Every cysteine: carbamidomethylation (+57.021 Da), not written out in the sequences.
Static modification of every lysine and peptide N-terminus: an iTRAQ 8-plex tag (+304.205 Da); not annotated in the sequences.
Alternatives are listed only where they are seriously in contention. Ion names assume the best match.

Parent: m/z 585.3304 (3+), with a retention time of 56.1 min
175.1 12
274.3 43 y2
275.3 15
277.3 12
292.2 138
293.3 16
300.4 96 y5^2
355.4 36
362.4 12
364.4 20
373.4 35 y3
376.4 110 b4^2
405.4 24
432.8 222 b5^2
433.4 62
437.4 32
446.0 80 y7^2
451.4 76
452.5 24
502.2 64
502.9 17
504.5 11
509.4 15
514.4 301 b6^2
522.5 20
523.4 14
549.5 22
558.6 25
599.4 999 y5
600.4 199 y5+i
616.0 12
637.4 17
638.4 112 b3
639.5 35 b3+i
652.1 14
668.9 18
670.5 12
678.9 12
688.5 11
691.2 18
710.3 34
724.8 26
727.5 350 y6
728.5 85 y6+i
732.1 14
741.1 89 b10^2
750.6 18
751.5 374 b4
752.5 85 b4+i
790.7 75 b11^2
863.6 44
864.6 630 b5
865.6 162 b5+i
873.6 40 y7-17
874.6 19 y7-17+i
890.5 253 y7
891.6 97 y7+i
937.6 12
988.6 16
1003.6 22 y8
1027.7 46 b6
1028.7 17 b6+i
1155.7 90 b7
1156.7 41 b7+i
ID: GFELLYQPEVVR (prob. 99%)
Formula: C75[13C]7H128N19[15N]O22
Theoretical neutral mass: 1752.9717 Da
Matched intensity: 83%
Cleavages seen: 8 of 11
Order not shown by the fragments: G1-E3, P8-E9

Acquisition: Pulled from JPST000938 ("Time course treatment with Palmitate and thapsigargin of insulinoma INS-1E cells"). Sample from Rattus rattus. Sample conditions: material: INS-1E insulinoma cells; strain: INS-1E. Cleavage enzyme: trypsin. Run on LTQ Orbitrap Velos, fragmented with CID. Fragment masses are of low resolution, good to about 0.5 m/z.